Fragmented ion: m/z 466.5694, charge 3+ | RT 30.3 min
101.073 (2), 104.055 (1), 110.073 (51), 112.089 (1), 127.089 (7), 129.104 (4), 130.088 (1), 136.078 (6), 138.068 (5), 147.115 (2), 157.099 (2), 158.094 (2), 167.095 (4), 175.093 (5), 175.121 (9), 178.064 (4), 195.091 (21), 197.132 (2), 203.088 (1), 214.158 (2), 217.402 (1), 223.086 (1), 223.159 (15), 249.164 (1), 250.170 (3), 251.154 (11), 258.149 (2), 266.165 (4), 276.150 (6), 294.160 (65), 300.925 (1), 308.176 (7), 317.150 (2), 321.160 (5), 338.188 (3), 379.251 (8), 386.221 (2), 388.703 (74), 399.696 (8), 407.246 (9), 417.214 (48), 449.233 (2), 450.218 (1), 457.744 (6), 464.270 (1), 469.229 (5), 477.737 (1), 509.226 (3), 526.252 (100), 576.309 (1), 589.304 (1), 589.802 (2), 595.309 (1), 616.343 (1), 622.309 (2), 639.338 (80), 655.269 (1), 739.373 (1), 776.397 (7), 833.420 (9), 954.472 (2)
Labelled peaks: 147.115 [y1+] | 576.309 [y5+] | 739.373 [y6+] | 954.472 [y8+] | 477.737 [y8++] | 203.088 [b2+] | 129.104 [y1-H2O+] | 130.088 [y1-NH3+] | 258.149 [y2-H2O+] | 469.229 [y8-NH3++] | 589.304 [y10-H2O++] | 589.802 [y10-NH3++] | 175.093 [a2+] | 101.073 [Imm-Q] | 104.055 [Imm-M] | 136.078 [Imm-Y]
Best hit: AMQISQYGKDEK (fairly confident)
PTMs: none | Mass error: +14.8 ppm | Bonds covered: 5 of 11 | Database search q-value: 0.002 | Neutral mass: 1396.686 Da | Order not fixed by the main ion series: A1-M2, Q3-I4, S5-Q6, G8-E11
Likely co-fragmented peptide: VGHIGMYR (2+), giving 157.099 [b2+] | 175.121 [y1+] | 294.160 [b3+] | 338.188 [y2+] | 407.246 [b4+] | 464.270 [b5+] | 526.252 [y4+] | 595.309 [b6+] | 639.338 [y5+] | 776.397 [y6+] | 833.420 [y7+]

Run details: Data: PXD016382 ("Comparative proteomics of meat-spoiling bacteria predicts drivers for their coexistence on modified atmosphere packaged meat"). The sample: material: bacterial cells; medium: meat simulation medium; time: exponential growth phase. enzyme=trypsin. Measured on Q Exactive HF-X (HCD).